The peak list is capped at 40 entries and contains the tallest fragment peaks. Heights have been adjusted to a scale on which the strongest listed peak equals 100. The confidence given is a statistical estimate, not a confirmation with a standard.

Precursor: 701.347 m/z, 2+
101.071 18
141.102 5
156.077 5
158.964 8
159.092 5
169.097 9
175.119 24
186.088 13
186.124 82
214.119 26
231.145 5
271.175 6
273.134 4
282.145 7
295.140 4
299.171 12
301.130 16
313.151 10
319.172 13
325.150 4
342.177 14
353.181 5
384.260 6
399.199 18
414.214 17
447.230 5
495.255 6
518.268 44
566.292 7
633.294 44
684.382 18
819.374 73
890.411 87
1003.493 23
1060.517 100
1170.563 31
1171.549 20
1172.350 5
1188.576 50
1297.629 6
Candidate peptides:
  NVQGLAWDAQGSR [0.99]
Modifications: none; Monoisotopic mass: 1400.6797 Da; Neutral mass: 1400.679 Da; Residues the ladder does not order: N1-V2, G11-S12
Peak identities: 101.071 = imm(Q), 159.092 = imm(W), 175.119 = y1+, 186.088 = int(QG), 186.124 = a2+, 214.119 = b2+, 299.171 = int(QGL), 319.172 = y3+, 325.150 = b3-NH3+, 342.177 = b3+, 399.199 = b4+, 447.230 = y4+, 495.255 = b5-NH3+, 518.268 = y5+, 566.292 = b6-NH3+, 633.294 = y6+, 819.374 = y7+, 890.411 = y8+, 1003.493 = y9+, 1060.517 = y10+, 1170.563 = y11-H2O+, 1171.549 = y11-NH3+, 1188.576 = y11+

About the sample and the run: Taxonomy: Nitrososphaera viennensis EN76. Membrane fractions were isolated by ultracentrifugation, solubilised with DDM and separated by 3-12% BN-PAGE or 15% SDS-Tricine-PAGE. Gel bands were reduced, alkylated and digested with trypsin, chymotrypsin or GluC, then desalted on C18 StageTips. Analysis by nanoLC-MS/MS on a Q Exactive HF-X with HCD. Conditions of this sample: strain: EN76; material: membrane fraction; medium: freshwater medium with ammonium chloride and pyruvate; setting: continuous bioreactor culture; extract: n-dodecyl-beta-D-maltoside solubilised membrane proteins, gel bands. The enzyme used for digestion was trypsin. The software merged each recognised isotope cluster into one peak at charge 1.